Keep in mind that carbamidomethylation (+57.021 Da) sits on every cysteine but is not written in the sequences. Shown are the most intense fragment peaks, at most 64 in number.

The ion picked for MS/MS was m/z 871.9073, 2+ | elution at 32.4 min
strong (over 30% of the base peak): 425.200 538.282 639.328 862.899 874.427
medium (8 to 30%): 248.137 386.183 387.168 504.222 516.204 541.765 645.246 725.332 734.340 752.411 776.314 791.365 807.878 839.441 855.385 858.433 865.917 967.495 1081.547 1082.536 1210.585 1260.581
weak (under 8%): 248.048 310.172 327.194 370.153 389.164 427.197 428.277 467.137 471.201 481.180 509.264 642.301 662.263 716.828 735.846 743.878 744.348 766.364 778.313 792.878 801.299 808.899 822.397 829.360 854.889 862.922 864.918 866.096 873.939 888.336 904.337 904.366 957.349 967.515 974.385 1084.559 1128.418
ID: QFQEENQSLTLDYK
Confidence: 99%
Competing matches: none close
Mods: none | Error: -9.1 ppm | Share of listed intensity explained: 54% | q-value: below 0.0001 | Precursor neutral mass: 1741.800 Da | Residues the ladder does not order: Q3-E4, Y13-K14
Marked peaks:
- prec-H2O²⁺, 862.90
- y5, 639.33
- y3, 425.20
- y4, 538.28
- y7, 839.44
- b4-NH3, 516.20
- y8, 967.50
- b3-NH3, 387.17
- b6, 776.31
- y6, 752.41
- a2, 248.14
- y10, 1210.59
- y9, 1081.55
- b3-H2O, 386.18
- b5-NH3, 645.25
- y12²⁺, 734.34
- y13²⁺, 807.88
- y12-H2O²⁺, 725.33
- b7, 904.37
- y2, 310.17
- b5, 662.26
- b8-NH3, 974.39

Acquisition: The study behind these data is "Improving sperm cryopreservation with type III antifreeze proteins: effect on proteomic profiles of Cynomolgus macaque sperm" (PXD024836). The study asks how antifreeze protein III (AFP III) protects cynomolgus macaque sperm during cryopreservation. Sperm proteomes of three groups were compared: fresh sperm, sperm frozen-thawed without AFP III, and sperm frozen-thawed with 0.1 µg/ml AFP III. Recorded for this sample: organism: Macaca fascicularis; material: sperm. Protein digestion was performed with trypsin. Instrument for these spectra: timsTOF Pro.